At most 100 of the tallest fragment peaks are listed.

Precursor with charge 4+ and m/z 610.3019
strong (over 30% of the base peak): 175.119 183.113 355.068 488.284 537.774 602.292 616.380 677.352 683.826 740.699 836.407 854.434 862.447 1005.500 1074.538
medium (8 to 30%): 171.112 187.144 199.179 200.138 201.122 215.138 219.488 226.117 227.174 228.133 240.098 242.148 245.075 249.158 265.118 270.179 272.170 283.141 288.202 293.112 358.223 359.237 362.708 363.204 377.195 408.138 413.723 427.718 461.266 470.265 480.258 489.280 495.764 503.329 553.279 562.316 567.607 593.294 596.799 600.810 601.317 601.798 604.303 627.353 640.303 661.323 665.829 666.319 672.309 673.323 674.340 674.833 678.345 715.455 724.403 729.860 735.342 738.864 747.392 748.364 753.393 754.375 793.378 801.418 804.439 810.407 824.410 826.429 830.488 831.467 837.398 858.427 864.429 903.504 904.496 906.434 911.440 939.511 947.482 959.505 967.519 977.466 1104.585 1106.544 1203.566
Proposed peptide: [+57.0215]-LGLMRDDTIYEDEDVKEAIR
Estimated confidence: 80%
Peak assignments: y11++ at 683.826; y10++ at 602.292; y5 at 616.380; y4 at 488.284; y9 at 1074.538; y1 at 175.119; y9++ at 537.774; y6 at 715.455; y7 at 830.488; y4-H2O at 470.265; y11-H2O++ at 674.833; y6++ at 358.223; y8++ at 480.258; y3 at 359.237; y10-H2O++ at 593.294; y8 at 959.505; int. YED at 408.138; b7 at 858.427; y10 at 1203.566; y2 at 288.202; a2 at 200.138; b1 at 171.112; b2 at 228.133

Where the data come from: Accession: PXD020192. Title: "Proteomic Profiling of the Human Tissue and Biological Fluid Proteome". The specimen is from Homo sapiens. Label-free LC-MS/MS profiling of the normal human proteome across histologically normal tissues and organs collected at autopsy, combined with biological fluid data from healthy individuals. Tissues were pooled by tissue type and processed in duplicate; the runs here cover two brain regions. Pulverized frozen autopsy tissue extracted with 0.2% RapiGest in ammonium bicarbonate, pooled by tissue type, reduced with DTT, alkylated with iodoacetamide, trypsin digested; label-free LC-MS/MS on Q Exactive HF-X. Experimental condition: material: frontal cortex; clinical group: normal. Digested with trypsin. Fragmentation | HCD.